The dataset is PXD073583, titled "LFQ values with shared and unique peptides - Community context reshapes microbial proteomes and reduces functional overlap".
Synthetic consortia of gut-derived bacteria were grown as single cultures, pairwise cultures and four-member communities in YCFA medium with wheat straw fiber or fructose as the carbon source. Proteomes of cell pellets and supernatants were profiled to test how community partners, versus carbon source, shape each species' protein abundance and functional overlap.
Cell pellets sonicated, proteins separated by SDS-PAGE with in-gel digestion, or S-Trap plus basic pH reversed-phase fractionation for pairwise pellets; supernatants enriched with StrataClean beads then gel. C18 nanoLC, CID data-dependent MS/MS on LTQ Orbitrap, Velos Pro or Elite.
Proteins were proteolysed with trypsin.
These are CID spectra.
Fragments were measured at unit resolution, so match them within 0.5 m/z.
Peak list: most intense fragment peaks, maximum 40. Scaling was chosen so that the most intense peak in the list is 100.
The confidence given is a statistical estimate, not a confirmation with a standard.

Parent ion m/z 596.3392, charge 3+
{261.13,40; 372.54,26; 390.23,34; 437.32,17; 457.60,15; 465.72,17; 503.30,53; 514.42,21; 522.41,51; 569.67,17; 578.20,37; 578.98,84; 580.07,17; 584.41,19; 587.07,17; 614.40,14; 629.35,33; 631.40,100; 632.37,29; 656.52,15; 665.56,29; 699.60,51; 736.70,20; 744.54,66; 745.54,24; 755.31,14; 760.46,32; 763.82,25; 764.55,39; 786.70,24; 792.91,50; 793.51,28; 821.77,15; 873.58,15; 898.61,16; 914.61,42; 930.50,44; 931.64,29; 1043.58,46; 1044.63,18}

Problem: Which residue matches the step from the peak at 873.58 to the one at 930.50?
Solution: That is a gap of 56.92, so it matches glycine (G) (residue mass 57.02).

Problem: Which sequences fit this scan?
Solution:
#1 TTIVDVMLGLLQIEGGK (0.99)

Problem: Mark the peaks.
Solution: y3 261.13; y4 390.23; b8^2+ 437.32; b9^2+ 465.72; y5 503.30; y10^2+ 514.42; b10^2+ 522.41; b11^2+ 578.98; y6-NH3 614.40; b6 or y12^2+ 629.35; y6 631.40; y6 iso1 632.37; b13^2+ 699.60; y14^2+ 736.70; y7 744.54; y7 iso1 745.54; b7 760.46; b14^2+ 763.82; y15^2+ or b15^2+ 792.91; b8 873.58; y9 914.61; b9 930.50; b9 iso1 931.64; b10 1043.58; b10 iso1 1044.63

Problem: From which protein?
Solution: ABC-type multidrug transport system, ATPase and permease component (SAMN02745229_01360, A0A1M5XVU9, Butyrivibrio fibrisolvens), residues 406 to 422.

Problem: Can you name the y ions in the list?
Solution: y3, y4, y5, y6, y7, y9, y10 and y14.

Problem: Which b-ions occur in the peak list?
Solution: b7, b8, b9, b10, b11, b13 and b14.

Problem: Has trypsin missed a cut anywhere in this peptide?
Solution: No missed cleavages.